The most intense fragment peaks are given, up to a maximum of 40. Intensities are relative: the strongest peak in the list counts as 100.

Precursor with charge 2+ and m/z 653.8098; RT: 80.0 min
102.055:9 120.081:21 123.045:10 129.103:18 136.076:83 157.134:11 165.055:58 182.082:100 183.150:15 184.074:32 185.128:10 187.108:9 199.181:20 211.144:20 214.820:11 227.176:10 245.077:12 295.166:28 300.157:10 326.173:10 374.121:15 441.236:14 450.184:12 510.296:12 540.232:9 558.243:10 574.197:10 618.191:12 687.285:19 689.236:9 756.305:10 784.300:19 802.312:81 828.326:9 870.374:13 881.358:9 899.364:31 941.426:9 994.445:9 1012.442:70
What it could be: {"LADEEEDPLIY": "99%"}
Elemental formula: C58H87N11O23
Matched intensity: 69%
Cleavages seen: 8 of 10
Protein match: Serine/threonine-protein kinase mTOR (MTOR, P42345)
Species: Homo sapiens
Neutral mass: 1305.605 Da
Stretches of unproven order: L1-A2
Ions assigned:
182.08,y1
295.17,y2
185.13,b2
300.16,b3
558.24,b5
687.29,b6
802.31,b7
899.36,b8
1012.44,b9
540.23,b5-H2O
784.30,b7-H2O
881.36,b8-H2O
994.45,b9-H2O
157.13,a2
183.15,internal PL-CO
199.18,internal LI-CO
211.14,internal PL
227.18,internal LI
245.08,internal DE
326.17,internal DPL
374.12,internal DEE
102.06,imm E
136.08,imm Y

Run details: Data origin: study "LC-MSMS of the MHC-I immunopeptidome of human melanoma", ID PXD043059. Sample origin: Homo sapiens. Sample conditions: extract: MHC class I immunoprecipitated peptides. Which protease was used? None; the peptides were measured undigested. Instrument for these spectra: orbitrap.